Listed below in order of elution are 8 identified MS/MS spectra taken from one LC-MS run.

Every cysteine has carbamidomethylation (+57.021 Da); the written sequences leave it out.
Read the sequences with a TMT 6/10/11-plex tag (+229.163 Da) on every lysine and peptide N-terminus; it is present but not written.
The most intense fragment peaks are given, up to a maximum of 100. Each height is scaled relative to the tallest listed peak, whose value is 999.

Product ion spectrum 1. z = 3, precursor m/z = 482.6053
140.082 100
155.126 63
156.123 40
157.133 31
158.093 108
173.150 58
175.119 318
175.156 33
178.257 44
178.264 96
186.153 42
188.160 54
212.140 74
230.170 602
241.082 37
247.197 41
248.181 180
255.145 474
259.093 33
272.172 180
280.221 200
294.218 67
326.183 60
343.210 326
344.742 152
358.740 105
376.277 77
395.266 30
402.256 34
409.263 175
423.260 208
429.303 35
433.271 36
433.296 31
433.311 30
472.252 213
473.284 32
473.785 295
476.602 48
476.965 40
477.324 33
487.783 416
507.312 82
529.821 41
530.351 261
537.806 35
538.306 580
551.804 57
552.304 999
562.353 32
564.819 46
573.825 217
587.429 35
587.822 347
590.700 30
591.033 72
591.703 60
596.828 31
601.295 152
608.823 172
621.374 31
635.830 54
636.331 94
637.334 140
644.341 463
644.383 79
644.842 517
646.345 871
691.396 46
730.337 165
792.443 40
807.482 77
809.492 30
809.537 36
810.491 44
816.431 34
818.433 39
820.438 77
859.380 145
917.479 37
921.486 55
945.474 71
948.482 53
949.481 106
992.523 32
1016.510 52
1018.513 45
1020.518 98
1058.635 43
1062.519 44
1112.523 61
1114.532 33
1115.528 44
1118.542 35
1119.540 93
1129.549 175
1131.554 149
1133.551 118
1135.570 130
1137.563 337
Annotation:
552.304  b5(2+)
230.170  intact tag
255.145  y2-17
487.783  b4(2+)
587.822  b6(2+)
343.210  y3
175.119  y1
472.252  y4
423.260  b3(2+)
272.172  y2
730.337  y6
601.295  y5
859.380  y7
158.093  y1-17
358.740  b2(2+)
294.218  b1(2+)
326.183  y3-17
476.602  parent-18(3+)
587.429  b1
Candidates, best first: {"KEEEEAPR": "99%"}
Monoisotopic mass: 1444.7928 Da | Matched intensity: 37%

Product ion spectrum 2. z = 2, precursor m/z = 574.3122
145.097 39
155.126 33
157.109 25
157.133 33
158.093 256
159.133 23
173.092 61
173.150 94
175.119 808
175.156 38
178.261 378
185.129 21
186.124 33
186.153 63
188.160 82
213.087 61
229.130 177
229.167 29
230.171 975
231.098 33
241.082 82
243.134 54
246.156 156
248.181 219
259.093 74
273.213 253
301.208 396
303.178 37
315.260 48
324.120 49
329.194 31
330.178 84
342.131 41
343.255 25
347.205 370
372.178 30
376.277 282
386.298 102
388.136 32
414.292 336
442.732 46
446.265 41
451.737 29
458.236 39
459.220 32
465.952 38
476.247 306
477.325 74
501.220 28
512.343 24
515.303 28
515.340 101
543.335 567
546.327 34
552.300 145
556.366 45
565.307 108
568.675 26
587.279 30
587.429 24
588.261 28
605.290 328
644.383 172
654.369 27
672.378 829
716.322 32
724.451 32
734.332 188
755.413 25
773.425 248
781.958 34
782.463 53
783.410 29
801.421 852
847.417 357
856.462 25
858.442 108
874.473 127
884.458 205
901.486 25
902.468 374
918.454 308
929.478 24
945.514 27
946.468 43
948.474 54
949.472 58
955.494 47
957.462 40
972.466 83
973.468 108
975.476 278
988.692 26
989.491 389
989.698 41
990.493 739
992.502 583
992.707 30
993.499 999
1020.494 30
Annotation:
230.171  intact tag
801.421  b5
672.378  b4
175.119  y1
543.335  b3
301.208  b1
902.468  b6
347.205  y3
847.417  y7
414.292  b2
605.290  y5
476.247  y4
158.093  y1-17
273.213  a1
773.425  a5
884.458  b6-18
734.332  y6
229.130  y2-17
644.383  a4
246.156  y2
874.473  a6
565.307  parent-18(2+)
386.298  a2
515.340  a3
330.178  y3-17
241.082  int. EE-18
259.093  int. EE
213.087  int. ET-18
173.092  int. TA
243.134  int. LE
955.494  b7-18
145.097  int. TA-28
458.236  y4-18
231.098  int. ET
716.322  y6-18
388.136  int. EEE
459.220  y4-17
329.194  y3-18
372.178  int. LEE
587.279  y5-18
783.410  b5-18
501.220  int. LEEE
588.261  y5-17
654.369  b4-18
157.109  y1-18
Candidates, best first: {"ALEEETAR": "99%"}
Monoisotopic mass: 1146.6084 Da | Matched intensity: 60% | Protein: Membrane-associated phosphatidylinositol transfer protein 1 (Pitpnm1, G3I3Z0)

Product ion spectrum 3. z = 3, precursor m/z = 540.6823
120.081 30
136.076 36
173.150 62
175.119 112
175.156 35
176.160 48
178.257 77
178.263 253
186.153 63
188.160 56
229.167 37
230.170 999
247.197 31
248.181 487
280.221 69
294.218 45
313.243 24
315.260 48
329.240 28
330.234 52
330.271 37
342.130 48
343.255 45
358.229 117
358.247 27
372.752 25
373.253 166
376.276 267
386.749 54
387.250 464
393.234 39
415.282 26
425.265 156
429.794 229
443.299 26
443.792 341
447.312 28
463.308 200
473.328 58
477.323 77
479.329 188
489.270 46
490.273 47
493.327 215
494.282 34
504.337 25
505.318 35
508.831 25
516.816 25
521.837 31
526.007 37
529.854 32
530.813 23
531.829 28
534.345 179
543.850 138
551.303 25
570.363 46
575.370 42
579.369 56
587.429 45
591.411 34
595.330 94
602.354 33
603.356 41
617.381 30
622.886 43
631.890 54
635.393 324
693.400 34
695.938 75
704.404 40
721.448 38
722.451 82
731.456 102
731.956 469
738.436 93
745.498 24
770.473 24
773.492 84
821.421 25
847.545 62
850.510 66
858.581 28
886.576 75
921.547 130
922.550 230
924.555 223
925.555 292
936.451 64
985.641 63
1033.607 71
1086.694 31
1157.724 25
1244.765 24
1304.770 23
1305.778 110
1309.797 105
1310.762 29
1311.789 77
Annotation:
230.170  intact tag
387.250  b3(2+)
443.792  b4(2+)
635.393  y4
376.276  y1
493.327  b5(2+)
463.308  y2
534.345  y3
543.850  b6(2+)
773.492  b3
886.576  b4
1033.607  y8
985.641  b5
847.545  y6
579.369  b7(2+)
570.363  b7-18(2+)
294.218  b1(2+)
587.429  b1
622.886  b8(2+)
1086.694  b6
617.381  y4-18
858.581  a4
1157.724  b7
745.498  a3
1244.765  b8
Candidates, best first: {"KGELVTASK": "99%"}
Monoisotopic mass: 1619.0226 Da | Matched intensity: 40% | Protein: Alpha-adducin (Add1, A0A9J7J5W4)

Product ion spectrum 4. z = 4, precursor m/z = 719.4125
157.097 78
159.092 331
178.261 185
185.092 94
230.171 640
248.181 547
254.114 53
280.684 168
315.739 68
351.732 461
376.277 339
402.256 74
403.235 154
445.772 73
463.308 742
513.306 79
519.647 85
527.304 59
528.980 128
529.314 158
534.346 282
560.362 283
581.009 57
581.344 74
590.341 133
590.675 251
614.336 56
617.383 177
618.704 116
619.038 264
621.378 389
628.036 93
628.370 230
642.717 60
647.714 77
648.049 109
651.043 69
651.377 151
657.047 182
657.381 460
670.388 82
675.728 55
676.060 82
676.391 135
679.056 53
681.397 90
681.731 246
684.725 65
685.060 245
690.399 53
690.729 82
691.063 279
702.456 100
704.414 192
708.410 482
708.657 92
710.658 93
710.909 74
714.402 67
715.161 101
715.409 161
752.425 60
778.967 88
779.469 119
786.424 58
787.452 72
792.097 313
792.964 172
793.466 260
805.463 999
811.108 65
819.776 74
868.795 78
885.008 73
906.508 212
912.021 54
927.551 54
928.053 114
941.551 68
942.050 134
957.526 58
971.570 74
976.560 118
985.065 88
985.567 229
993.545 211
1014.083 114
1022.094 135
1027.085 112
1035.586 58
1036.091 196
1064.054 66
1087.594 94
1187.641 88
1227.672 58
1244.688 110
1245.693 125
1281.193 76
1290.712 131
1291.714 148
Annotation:
805.463  y6
463.308  y2
230.171  intact tag
708.410  y5
351.732  b2(2+)
621.378  y4
376.277  y1
534.346  y3
793.466  b8(2+)+i
590.675  b10(3+)+i
906.508  y7
993.545  y8
657.047  b12(3+)
792.964  b8(2+)
715.409  parent-17(4+)+i
529.314  b8(3+)+i
403.235  y6(2+)
1291.714  y11+i
942.050  b11(2+)+i
590.341  b10(3+)
1290.712  y11
528.980  b8(3+)
976.560  b12-17(2+)
1027.085  b13-17(2+)
715.161  parent-17(4+)
702.456  b2
628.036  b11(3+)
985.065  b12(2+)
690.729  b13(3+)
402.256  b3(2+)
445.772  b4(2+)
885.008  b10(2+)
787.452  y6-18
941.551  b11(2+)
527.304  b5(2+)
1227.672  b7
1035.586  b13(2+)
614.336  b7(2+)
690.399  y5-18
Candidates, best first: {"KDTSYSSKPSLSTPSSASK": "99%"}
Monoisotopic mass: 2873.6157 Da | Matched intensity: 50%

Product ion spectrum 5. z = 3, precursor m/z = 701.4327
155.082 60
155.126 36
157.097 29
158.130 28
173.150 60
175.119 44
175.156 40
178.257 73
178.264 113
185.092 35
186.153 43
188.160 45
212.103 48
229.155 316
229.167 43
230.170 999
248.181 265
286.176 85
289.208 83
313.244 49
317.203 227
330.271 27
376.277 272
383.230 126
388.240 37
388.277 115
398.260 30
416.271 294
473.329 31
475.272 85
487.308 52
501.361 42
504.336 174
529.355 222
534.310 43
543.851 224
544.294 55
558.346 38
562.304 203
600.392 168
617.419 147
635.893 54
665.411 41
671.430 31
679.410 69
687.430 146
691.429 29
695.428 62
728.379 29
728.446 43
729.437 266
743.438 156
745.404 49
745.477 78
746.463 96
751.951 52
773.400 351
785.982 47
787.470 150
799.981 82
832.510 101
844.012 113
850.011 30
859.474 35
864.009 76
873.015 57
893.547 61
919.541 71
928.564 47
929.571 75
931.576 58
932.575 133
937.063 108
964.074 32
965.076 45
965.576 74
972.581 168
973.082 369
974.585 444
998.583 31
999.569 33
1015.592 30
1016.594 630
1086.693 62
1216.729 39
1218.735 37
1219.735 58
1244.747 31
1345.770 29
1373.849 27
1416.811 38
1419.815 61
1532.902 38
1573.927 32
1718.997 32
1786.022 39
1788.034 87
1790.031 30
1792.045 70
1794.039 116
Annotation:
230.170  intact tag
1016.594  y7
416.271  b2
376.277  y1
729.437  b5
317.203  b1
543.851  b6(2+)
529.355  b3
504.336  y2
600.392  b4
743.438  b10(2+)
787.470  y10(2+)
617.419  y3
687.430  y8(2+)
388.277  a2
844.012  y11(2+)
832.510  y5
289.208  a1
799.981  b11(2+)
745.477  y4
864.009  b12(2+)
919.541  y6
679.410  b9(2+)
695.428  parent-18(3+)
1086.693  b6
893.547  y12(2+)
635.893  b8(2+)
487.308  y2-17
751.951  y9(2+)
728.446  y4-17
501.361  a3
558.346  int. AEK
185.092  int. PS
999.569  y7-17
1573.927  y10
998.583  y7-18
671.430  int. IAEK
398.260  b2-18
157.097  int. PS-28
1373.849  y8
Candidates, best first: {"SVIAEKPSSQLQK": "99%"}
Monoisotopic mass: 2101.2715 Da | Matched intensity: 53% | Protein: Endonuclease/exonuclease/phosphatase family domain-containing protein 1 (Eepd1, G3HTJ3)

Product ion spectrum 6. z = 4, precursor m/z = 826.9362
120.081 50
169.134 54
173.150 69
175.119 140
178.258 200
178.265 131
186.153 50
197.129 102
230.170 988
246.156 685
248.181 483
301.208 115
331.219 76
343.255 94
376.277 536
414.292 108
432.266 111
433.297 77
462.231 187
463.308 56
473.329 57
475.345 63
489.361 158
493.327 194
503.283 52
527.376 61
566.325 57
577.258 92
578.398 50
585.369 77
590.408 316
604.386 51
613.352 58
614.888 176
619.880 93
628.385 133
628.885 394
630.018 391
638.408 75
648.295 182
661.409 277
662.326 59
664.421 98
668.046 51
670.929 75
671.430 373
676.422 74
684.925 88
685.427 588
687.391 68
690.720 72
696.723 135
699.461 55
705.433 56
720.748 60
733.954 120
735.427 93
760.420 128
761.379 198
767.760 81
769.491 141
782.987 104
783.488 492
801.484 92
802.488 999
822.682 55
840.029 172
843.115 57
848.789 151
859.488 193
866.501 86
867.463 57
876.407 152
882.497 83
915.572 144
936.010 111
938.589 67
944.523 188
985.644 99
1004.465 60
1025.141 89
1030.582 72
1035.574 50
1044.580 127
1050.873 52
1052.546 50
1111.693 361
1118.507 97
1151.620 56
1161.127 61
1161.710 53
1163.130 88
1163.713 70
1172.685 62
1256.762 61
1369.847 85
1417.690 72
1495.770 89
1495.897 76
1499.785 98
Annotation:
230.170  intact tag
246.156  y2
630.018  b13(3+)
761.379  y7
944.523  b13(2+)
462.231  y4
648.295  y6
876.407  y8
848.789  b19(3+)
175.119  y1
696.723  b15(3+)
1044.580  b15(2+)
733.954  b10-17(2+)
301.208  b1
936.010  b13-17(2+)
414.292  b2
664.421  b9(2+)
1118.507  y10
577.258  y5
767.760  b17(3+)
1417.690  y13
527.376  b3
1004.465  y9
822.682  parent-17(4+)
1035.574  b15-18(2+)
578.398  b7(2+)
Candidates, best first: {"ALLSLAKGDRCEDLSVNQDLADTDAR": "99%"}
Monoisotopic mass: 3303.7135 Da | Matched intensity: 31%
Further peaks fit a co-eluting peptide: TTPVKPSSLPVIPDTIK/3 at m/z 827.52, with y1 376.277, b2 432.266, y2 489.361, y3 590.408, b4 628.385, y4 705.433, y5 802.488, y6 915.572, b5 985.644, y8 1111.693, b8 1256.762, b9 1369.847, y12 1495.897

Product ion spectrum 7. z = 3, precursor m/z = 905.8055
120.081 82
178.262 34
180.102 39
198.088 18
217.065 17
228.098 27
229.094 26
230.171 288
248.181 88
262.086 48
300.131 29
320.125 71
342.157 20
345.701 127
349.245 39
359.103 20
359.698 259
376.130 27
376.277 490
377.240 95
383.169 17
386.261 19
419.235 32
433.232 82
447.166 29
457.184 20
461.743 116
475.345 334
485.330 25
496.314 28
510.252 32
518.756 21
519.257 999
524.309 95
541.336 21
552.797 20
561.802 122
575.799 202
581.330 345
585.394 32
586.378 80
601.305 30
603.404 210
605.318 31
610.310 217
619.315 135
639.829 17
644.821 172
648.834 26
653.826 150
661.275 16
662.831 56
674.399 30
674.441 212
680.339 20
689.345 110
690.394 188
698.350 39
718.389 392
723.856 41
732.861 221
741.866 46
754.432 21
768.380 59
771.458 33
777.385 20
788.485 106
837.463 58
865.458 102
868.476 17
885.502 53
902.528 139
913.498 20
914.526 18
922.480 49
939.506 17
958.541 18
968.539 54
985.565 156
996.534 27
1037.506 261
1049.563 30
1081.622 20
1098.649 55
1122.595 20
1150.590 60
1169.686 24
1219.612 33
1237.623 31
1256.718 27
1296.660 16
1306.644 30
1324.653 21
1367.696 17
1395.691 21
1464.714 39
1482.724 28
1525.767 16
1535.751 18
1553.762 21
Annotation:
519.257  b7(2+)
376.277  y1
718.389  b4
581.330  b3
475.345  y2
230.171  intact tag
1037.506  b7
359.698  b4(2+)
732.861  b12-18(2+)
610.310  b9-18(2+)
674.441  y4
603.404  y3
575.799  b8(2+)
690.394  a4
985.565  y7-64
653.826  b10-18(2+)
902.528  y6
619.315  b9(2+)
461.743  b6(2+)
689.345  b11-18(2+)
788.485  y5
865.458  b5
377.240  b1
524.309  b2
120.081  imm(F)
433.232  b5(2+)
586.378  y3-17
320.125  int. FGD
1150.590  b8
768.380  b13-18(2+)
837.463  a5
662.831  b10(2+)
1098.649  y8-64
885.502  y6-17
922.480  b6
262.086  int. M[Oxidation]N
741.866  b12(2+)
698.350  b11(2+)
349.245  a1
1464.714  b12-18
1219.612  b9-18
771.458  y5-17
585.394  y3-18
510.252  b7-18(2+)
1237.623  b9
1306.644  b10-18
1049.563  y7
300.131  int. NNA
447.166  int. M[Oxidation]NNA
1482.724  b12
496.314  a2
1256.718  y10-64
376.130  int. M[Oxidation]NN
229.094  int. NN
1169.686  y9-64
1395.691  b11
1553.762  b13
1324.653  b10
777.385  b13(2+)
342.157  int. FGH
457.184  int. HFGD
1122.595  a8
1535.751  b13-18
1367.696  a11
1296.660  a10
1525.767  a13
Candidates, best first: {"FFGHFGDLSSASAIM[Oxidation]NNAQVK": "99%"}
Monoisotopic mass: 2714.3892 Da | Matched intensity: 86%

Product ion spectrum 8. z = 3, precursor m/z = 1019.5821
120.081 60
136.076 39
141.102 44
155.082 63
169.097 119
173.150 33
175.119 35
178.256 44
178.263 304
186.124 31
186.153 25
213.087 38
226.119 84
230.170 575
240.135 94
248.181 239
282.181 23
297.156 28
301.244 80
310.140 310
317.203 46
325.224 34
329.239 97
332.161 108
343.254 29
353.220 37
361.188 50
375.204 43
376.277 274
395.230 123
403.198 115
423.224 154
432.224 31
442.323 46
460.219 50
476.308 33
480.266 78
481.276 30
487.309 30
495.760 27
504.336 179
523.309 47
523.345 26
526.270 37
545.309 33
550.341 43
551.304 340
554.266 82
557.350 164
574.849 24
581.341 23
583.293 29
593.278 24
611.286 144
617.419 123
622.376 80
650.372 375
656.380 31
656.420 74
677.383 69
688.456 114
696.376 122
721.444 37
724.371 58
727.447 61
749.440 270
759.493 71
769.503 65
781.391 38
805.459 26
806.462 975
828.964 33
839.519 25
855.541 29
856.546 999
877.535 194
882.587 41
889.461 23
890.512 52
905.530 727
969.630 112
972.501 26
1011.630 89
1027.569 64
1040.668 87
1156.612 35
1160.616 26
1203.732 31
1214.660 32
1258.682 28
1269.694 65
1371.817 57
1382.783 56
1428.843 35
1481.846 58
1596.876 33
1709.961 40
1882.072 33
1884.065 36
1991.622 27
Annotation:
856.546  y6
806.462  b6
905.530  b7
230.170  intact tag
650.372  b4
551.304  b3
310.140  int. PPD
376.277  y1
749.440  b5
877.535  a7
504.336  y2
423.224  int. PPDI
611.286  int. PPDIMG
617.419  y3
169.097  int. PA
403.198  int. PAYA
688.456  y4
969.630  y7
332.161  int. PAY
240.135  int. PAA
1040.668  y8
226.119  int. GPA
554.266  int. PPDIM
622.376  a4
480.266  b2
759.493  y5
155.082  int. GP
1371.817  y11
523.309  a3
317.203  b1
141.102  int. PA-28
136.076  imm(Y)
213.087  int. PD
721.444  a5
353.220  int. VGVP
1428.843  y12
1214.660  b10
1203.732  y9
481.276  int. PAALQ
487.309  y2-17
839.519  y6-17
282.181  int. AIP
Candidates, best first: {"SYAVVGVPPDIMGIGPAYAIPAALQK": "99%"}
Monoisotopic mass: 3055.7186 Da | Matched intensity: 70%

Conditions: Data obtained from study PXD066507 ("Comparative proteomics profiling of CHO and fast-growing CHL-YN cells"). The biological source of the sample is Cricetulus griseus. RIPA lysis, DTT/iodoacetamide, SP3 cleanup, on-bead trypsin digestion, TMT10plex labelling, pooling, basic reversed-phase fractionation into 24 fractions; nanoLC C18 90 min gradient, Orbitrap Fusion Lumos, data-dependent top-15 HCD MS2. Digested with trypsin. Measured on Orbitrap Fusion Lumos (HCD).